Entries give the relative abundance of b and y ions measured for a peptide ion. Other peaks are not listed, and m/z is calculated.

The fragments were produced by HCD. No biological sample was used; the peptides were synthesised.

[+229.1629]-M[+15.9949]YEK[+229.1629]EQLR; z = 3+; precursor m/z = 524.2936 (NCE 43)
175.119   100 <y1>
288.203   8 <y2>
377.206   7 <b1>
416.262   26 <y3>
451.785   26 <y5++>
513.788   10 <b4++>
516.306   10 <y6++>
540.269   3 <b2>
545.304   8 <y4>
578.310   8 <b5++>
597.838   40 <y7++>
642.339   8 <b6++>

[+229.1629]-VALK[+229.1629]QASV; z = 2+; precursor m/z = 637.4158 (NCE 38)
118.086   1 <y1>
205.118   5 <y2>
329.239   97 <b1>
400.276   60 <b2>
404.214   1 <y4>
435.812   59 <b4++>
499.842   92 <b5++>
513.360   43 <b3>
535.360   100 <b6++>
578.876   72 <b7++>
761.472   28 <y5>
870.618   4 <b4>
874.556   19 <y6>
945.593   57 <y7>

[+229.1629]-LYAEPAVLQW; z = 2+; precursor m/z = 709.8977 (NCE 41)
205.097   4 <y1>
333.156   1 <y2>
343.254   24 <b1>
506.318   27 <b2>
577.355   35 <b3>
706.397   100 <b4>
803.450   22 <b5>
874.487   59 <b6>
973.556   13 <b7>
1086.640   2 <b8>

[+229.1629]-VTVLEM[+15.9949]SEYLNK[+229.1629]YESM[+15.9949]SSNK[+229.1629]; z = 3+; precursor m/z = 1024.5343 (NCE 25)
329.239   100 <b1>
430.286   25 <b2>
529.355   50 <b3>
642.439   50 <b4>
664.383   25 <y4>
771.481   25 <b5>
831.432   50 <y10++>
898.450   50 <y6>
941.523   50 <b12++>
969.506   50 <y12++>
1027.493   25 <y7>
1077.543   25 <y14++>
1087.576   50 <b14++>
1151.061   25 <y15++>
1190.556   25 <y8>
1215.582   25 <y16++>
1272.124   25 <y17++>
1372.182   50 <y19++>

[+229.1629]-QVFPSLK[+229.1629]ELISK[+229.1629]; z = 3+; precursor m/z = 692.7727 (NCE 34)
120.081   3 <imm(F)>
358.229   100 <b1>
376.276   28 <y1>
457.297   76 <b2>
463.308   68 <y2>
576.392   43 <y3>
588.392   30 <y6++>
604.366   58 <b3>
629.900   47 <b7++>
644.934   12 <y7++>
688.450   6 <y8++>
689.476   22 <y4>
694.421   46 <b8++>
736.976   78 <y9++>
750.963   35 <b9++>
788.450   3 <b5>
807.505   25 <b10++>
810.510   47 <y10++>
818.518   12 <y5>
851.021   8 <b11++>
860.045   45 <y11++>

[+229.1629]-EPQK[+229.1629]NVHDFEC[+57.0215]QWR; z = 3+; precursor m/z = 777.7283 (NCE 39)
175.119   53 <y1>
359.213   100 <b1>
361.198   15 <y2>
456.266   6 <b2>
471.295   18 <b4++>
489.257   5 <y3>
528.316   62 <b5++>
577.850   33 <b6++>
584.324   10 <b3>
589.246   8 <y8++>
646.380   19 <b7++>
649.287   31 <y4>
703.893   43 <b8++>
777.427   72 <b9++>
841.949   13 <b10++>
874.430   6 <y11++>
921.964   3 <b11++>
925.398   65 <y6>
985.993   4 <b12++>
986.986   32 <y13++>
1040.425   26 <y7>
1055.625   4 <b5>
1079.033   5 <b13++>
1177.484   21 <y8>
1276.553   6 <y9>
1390.596   6 <y10>